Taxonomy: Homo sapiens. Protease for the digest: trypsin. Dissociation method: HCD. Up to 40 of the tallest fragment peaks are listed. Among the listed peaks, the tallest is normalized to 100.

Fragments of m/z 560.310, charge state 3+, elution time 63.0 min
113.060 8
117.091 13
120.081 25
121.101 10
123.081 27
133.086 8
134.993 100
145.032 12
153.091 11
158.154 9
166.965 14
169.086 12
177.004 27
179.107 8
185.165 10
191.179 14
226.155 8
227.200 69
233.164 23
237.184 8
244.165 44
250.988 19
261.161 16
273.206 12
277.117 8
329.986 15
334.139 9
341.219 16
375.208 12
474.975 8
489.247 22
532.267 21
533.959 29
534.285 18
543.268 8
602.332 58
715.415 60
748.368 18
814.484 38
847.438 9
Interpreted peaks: 715.415 y6, 602.332 y5, 244.165 y2, 814.484 y7, 120.081 imm(F), 233.164 a2, 489.247 y4, 748.368 b7-H2O, 341.219 internal ILN, 261.161 b2, 375.208 y3, 847.438 b8-H2O, 334.139 internal FEG, 226.155 y2-H2O
Peptide: LFFEGATVVILNMPK
How sure: 0.99
Next best: none
Mods: none; Chemical formula: C80H127N17O20S; Calculated monoisotopic mass: 1677.9164 Da; Explained intensity: 42%; Measured neutral mass: 1677.908 Da